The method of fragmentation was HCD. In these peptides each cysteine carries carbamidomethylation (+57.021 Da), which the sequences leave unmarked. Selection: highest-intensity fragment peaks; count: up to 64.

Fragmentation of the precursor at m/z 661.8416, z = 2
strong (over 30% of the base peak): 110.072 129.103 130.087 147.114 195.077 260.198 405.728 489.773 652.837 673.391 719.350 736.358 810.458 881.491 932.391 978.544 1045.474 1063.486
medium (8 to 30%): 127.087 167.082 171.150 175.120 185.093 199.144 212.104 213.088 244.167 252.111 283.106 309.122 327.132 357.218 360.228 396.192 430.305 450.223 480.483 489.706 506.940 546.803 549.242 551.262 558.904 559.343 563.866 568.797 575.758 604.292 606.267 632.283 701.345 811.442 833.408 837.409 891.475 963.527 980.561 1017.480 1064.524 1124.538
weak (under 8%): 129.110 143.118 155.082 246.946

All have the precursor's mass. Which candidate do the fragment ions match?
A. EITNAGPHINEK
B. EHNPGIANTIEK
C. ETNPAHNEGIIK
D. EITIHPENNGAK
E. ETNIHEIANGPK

C
Looking at matched b and y ions, we get 1 for A, 2 for B, 12 for C, 1 for D and 6 for E.

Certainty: high
Assigned peaks: y9 978.544; y1 147.114; y7 810.458; y1-H2O 129.103; y9 2+ 489.773; y2 260.198; y1-NH3 130.087; precursor-H2O 2+ 652.837; y6 673.391; y7 2+ 405.728; b9-H2O 932.391; y8 881.491; immonium H 110.072; b10 1063.486; b10-H2O 1045.474; b3-H2O 327.132; y5 559.343; y4 430.305; internal NP 212.104; y10 2+ 546.803; b2-H2O 213.088; internal PAHNEG 606.267; b6-H2O 632.283; internal PAHNE 549.242; internal HN 252.111